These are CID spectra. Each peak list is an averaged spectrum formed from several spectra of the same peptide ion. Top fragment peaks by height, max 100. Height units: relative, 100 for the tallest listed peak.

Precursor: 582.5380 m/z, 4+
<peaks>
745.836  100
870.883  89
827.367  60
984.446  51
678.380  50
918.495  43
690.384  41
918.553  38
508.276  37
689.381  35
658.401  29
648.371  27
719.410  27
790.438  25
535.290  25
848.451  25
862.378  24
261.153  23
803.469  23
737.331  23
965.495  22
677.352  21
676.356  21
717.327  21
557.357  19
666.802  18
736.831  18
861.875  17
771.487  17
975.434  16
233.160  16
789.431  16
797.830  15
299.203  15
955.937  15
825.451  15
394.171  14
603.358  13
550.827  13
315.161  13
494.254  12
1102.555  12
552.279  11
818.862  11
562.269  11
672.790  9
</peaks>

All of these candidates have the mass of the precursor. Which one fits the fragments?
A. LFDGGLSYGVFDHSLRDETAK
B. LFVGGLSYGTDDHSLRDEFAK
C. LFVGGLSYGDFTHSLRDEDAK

B = LFVGGLSYGTDDHSLRDEFAK. Totals of matched b and y ions: 1 for A, 11 for B and 7 for C.

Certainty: very high, 99%
Ions assigned:
mz,ion
745.836,y13++
870.883,y15++
827.367,y14++
984.446,y18++
862.378,y15-NH3++
261.153,b2
737.331,y13-NH3++
965.495,y8
717.327,y12++
666.802,y11++
736.831,y13-H2O++
861.875,y15-H2O++
975.434,y18-H2O++
233.160,a2
955.937,y17++
315.161,internal-GGLS
494.254,y4
1102.555,y9
818.862,y14-NH3++